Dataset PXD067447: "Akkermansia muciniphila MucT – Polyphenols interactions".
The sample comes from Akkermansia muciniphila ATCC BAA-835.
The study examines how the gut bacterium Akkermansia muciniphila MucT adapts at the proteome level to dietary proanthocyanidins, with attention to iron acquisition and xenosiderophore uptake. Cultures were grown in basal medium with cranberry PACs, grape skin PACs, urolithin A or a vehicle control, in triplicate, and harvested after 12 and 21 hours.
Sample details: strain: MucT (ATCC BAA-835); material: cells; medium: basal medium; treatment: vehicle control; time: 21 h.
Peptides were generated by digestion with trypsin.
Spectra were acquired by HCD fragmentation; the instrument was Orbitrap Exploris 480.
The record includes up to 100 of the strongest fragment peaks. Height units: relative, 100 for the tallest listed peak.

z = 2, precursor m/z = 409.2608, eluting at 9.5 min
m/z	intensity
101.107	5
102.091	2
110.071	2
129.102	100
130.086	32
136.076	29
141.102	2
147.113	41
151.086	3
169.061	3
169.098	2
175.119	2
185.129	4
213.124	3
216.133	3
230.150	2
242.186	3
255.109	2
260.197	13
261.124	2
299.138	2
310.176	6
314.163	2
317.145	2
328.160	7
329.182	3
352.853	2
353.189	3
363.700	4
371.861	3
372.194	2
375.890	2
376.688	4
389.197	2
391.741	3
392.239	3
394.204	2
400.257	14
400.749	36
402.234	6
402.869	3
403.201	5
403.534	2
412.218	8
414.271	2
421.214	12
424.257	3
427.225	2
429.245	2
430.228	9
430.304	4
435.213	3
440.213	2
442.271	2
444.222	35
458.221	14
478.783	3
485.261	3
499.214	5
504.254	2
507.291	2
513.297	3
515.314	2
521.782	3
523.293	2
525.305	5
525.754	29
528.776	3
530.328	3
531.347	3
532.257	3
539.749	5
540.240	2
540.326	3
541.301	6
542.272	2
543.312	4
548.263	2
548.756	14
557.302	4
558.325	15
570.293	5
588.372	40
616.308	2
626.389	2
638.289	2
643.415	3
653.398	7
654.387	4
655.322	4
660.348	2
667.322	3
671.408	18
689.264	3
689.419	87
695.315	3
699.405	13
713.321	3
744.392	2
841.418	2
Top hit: KTGTGLLK - very high
Mods: none; Elemental formula: C36H68N10O11; Calculated monoisotopic mass: 816.5069 Da; Error: +0.2 ppm; Matched intensity: 56%; Bonds covered: 6 of 7; Protein: Outer membrane autotransporter barrel domain protein (Amuc_1537, B2ULH1); Species: Akkermansia muciniphila
Annotation:
* 129.102 = y1-H2O
* 689.419 = y7
* 147.113 = y1
* 588.372 = y6
* 400.749 = p-NH3^2+
* 130.086 = y1-NH3
* 671.408 = b7
* 558.325 = b6
* 400.257 = p-H2O^2+
* 260.197 = y2
* 653.398 = b7-H2O
* 541.301 = b6-NH3
* 101.107 = a1
* 430.304 = y4
* 654.387 = b7-NH3
* 643.415 = a7
* 530.328 = a6
* 329.182 = int GTGL
* 531.347 = y5
* 213.124 = b2-NH3
* 242.186 = y2-H2O
* 230.150 = b2
* 427.225 = b5-H2O
* 317.145 = int TGTG